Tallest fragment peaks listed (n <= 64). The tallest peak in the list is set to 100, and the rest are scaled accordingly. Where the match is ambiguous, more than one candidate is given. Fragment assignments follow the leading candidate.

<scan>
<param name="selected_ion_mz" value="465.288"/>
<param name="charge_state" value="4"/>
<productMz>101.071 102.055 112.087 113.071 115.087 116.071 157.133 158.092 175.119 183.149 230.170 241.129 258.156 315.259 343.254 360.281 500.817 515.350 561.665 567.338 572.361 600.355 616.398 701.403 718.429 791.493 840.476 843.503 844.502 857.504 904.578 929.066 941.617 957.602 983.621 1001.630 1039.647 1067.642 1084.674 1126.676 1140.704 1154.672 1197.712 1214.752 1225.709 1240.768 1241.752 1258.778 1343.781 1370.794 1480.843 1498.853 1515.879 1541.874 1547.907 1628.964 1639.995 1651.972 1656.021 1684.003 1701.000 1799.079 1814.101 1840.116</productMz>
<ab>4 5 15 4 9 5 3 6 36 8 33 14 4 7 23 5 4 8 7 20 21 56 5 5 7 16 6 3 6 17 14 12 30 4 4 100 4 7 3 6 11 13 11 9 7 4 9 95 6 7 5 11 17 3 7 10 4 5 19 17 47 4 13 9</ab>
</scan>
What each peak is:
175.119,y1 +R
791.493,y5
904.578,y6 +L
1001.630,y7 +P
1258.778,y9 +TR
1515.879,y11 +QE
343.254,b1 +(tmt)-I
600.355,b3 +QE
701.403,b4 +T
857.504,b5 +R
1067.642,b7 +PL
1154.672,b8 +S
1225.709,b9 +A
1684.003,b11 +TK(tmt)
158.092,y1-NH3
515.350,y2-NH3
616.398,y3-NH3
983.621,y7-H2O
1140.704,y8-NH3
1240.768,y9-H2O
1241.752,y9-NH3
1370.794,y10-NH3
1498.853,y11-NH3
840.476,b5-NH3
315.259,a1
572.361,a3
1039.647,a7
1126.676,a8
1197.712,a9
1656.021,a11
258.156,internal-TR
101.071,immonium Q
102.055,immonium E
112.087,immonium R-NH3
230.170,whole tag
Leading candidate: (tmt)-IQETRPLSATK(tmt)R
Match probability: 99%
Also possible: none in contention
Theoretical neutral mass: 1857.1202 Da; Bonds covered: 9 of 11; Source protein: Small ribosomal subunit protein uS17 (rpsQ, Q99S30); Location: 63-74; Precursor neutral mass: 1857.123 Da; Residues the ladder does not order: Q2-E3, T10-K11

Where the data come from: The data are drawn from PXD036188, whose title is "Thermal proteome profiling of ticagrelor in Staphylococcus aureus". The sample analysed here came from Staphylococcus aureus. Conditions of this sample: tmt mix: ticagrelor doses and temperatures (2D thermal proteome profiling). Proteolysis was carried out with trypsin. Spectra from Q Exactive.